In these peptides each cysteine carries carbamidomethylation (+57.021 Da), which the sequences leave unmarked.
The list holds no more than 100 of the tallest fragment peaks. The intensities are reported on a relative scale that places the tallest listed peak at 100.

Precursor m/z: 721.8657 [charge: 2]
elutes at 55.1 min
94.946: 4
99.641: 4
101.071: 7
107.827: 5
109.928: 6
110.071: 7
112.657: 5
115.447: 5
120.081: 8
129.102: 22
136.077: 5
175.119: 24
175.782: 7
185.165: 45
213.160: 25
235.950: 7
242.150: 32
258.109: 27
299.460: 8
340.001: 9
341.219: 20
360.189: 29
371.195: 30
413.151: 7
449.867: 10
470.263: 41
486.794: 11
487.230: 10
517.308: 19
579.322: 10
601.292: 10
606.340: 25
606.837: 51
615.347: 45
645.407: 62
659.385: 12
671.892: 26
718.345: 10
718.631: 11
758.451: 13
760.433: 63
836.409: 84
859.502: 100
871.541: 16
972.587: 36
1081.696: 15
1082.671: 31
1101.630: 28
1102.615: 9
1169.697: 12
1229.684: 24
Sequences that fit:
- IQVEHPQMTFGR	strong, 90%
Modifications: none | Chemical formula: C63H99N19O18S | Calculated mass: 1441.7136 Da | Error: +2.2 ppm | Share of listed intensity explained: 21% | Bonds covered: 5 of 11 | Protein match: Protein SSX1 (SSX1, Q16384) | Residues: 92-103 | Organism: Homo sapiens | Residues whose order the peaks leave open: I1-Q2, P6-G11
Fragment ions:
mz,ion
175.119,y1 +R
836.409,y7
601.292,y10++ +VEH
242.150,b2 +IQ
341.219,b3 +V
470.263,b4 +E
101.071,imm Q
110.071,imm H
120.081,imm F
Apparently also in the isolation window: SGKSPILVATAVAAR [z=2] - b4 360.189, y7 659.385, y8 758.451, y9 871.541

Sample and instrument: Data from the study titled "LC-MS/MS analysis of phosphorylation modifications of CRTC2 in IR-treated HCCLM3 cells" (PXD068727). Sample species: Homo sapiens. Sample conditions: strain: HCCLM3; material: cells; treatment: ionizing irradiation; extract: CRTC2 pull-down, tryptic digest. Digestion of the proteins employed trypsin. The measurements used Orbitrap Eclipse as the mass spectrometer and HCD for fragmentation.